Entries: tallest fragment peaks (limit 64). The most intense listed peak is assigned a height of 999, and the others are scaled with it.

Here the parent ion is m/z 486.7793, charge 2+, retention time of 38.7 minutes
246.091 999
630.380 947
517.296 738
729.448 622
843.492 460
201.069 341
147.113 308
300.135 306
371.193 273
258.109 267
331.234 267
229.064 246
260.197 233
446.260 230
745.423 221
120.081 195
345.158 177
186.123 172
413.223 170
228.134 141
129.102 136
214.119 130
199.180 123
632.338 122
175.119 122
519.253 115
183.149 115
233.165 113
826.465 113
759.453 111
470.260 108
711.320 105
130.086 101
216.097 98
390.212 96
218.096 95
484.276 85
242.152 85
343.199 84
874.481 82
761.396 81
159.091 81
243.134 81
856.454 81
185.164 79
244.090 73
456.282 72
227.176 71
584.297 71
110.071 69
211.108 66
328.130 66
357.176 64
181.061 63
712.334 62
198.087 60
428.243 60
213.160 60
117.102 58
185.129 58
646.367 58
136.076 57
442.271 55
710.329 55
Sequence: VQILEGWK (90%)
Error: +0.0 ppm
Share of listed intensity explained: 14%
Backbone bonds with an ion: 5 of 7
Protein: NAD(P)H dehydrogenase [quinone] 1 (NQO1, A0AAA9TJ11)
Position in protein: 237-244
Taxon: Bos taurus
Observed mass: 971.544 Da
Order taken from the database: V1-Q2, G6-W7
Fragment ions: 147.113 = y1 | 390.212 = y3 | 519.253 = y4 | 632.338 = y5 | 745.423 = y6 | 228.134 = b2 | 129.102 = y1-H2O | 130.086 = y1-NH3 | 856.454 = y7-NH3 | 428.243 = y7-H2O++ | 211.108 = b2-NH3 | 159.091 = imm. W
Likely also present: MNVLADALK, 2+, precursor 487.77. Ions: 246.091 = b2 | 260.197 = y2 | 331.234 = y3 | 345.158 = b3 | 446.260 = y4 | 517.296 = y5 | 630.380 = y6 | 729.448 = y7 | 843.492 = y8

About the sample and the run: The sample is from Bos taurus. Sample conditions: strain: Holstein; material: rumen epithelium. The proteins underwent trypsin digestion. Recorded with HCD fragmentation (instrument: Q Exactive HF).